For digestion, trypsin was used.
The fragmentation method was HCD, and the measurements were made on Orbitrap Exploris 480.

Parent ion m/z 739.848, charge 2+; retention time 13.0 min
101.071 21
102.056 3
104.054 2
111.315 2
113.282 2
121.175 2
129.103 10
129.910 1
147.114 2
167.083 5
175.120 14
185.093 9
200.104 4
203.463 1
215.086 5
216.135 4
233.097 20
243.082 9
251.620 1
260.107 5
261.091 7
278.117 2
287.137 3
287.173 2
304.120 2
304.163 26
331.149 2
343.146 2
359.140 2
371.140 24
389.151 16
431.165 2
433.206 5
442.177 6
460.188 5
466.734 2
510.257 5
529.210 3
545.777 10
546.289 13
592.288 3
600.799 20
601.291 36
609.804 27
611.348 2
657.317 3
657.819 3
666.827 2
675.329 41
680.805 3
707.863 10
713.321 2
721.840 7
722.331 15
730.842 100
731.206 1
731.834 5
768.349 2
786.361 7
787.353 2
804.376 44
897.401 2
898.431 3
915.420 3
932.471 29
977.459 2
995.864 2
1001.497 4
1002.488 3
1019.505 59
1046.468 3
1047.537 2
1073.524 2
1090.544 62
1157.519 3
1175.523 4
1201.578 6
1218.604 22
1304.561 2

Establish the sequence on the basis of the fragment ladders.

The neutral mass calculated from the precursor m/z 739.848 and charge 2+ is 1477.681 Da.

y series | from C-terminus | start H2O + H+ (19.018):
y1 175.120: +156.102 = R
y2 304.163: +129.043 = E
y3 433.206: +129.043 = E
y4 546.289: +113.083 = L/I
y5 675.329: +129.040 = E
y6 804.376: +129.047 = E
y7 932.471: +128.095 = K
y8 1019.505: +87.034 = S
y9 1090.544: +71.039 = A
y10 1218.604: +128.060 = Q
Delta (MH+ - last y): 260.08 = possibly E + M (order not shown)

b series | from N-terminus | start H+ (1.007):
b2 261.091: +260.084 = possibly E + M (order not shown)
b3 389.151: +128.060 = Q
b4 460.188: +71.037 = A
b? 1175.523: +715.335 = a stretch that the mass alone does not identify
Going from the last b ion to the whole peptide (MH+ minus water): 285.16 = possibly E + R, or V + W (order not shown)

Together the steps give [260.084]QASKEELEER, with each open stretch written as its mass. Read L as L or I.

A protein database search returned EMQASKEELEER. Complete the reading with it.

260.084 Da is EM, whose residues add up to 260.083.
Total: 1477.672 Da calculated, 1477.681 Da from the precursor.

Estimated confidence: 99%
Labelled peaks: p-H2O++ (730.842) | y9 (1090.544) | y8 (1019.505) | y6 (804.376) | y5 (675.329) | y10-NH3++ (601.291) | y7 (932.471) | y10++ (609.804) | y2 (304.163) | b3-H2O (371.140) | y10 (1218.604) | immonium Q (101.071) | y10-H2O++ (600.799) | a2 (233.097) | b3 (389.151) | y1 (175.120) | y4 (546.289) | y9++ (545.777) | b2-H2O (243.082) | b2 (261.091) | y6-H2O (786.361) | y10-NH3 (1201.578) | b4-H2O (442.177) | b4 (460.188) | y8++ (510.257) | int MQ (260.107) | y3 (433.206) | y8-H2O (1001.497) | b10 (1175.523) | int QA (200.104) | int SK (216.135) | y2-NH3 (287.137) | b10-H2O (1157.519) | b5-H2O (529.210) | a1 (102.056) | y5-H2O (657.317) | y9-NH3 (1073.524) | y6-NH3 (787.353) | int ASK (287.173) | immonium M (104.054)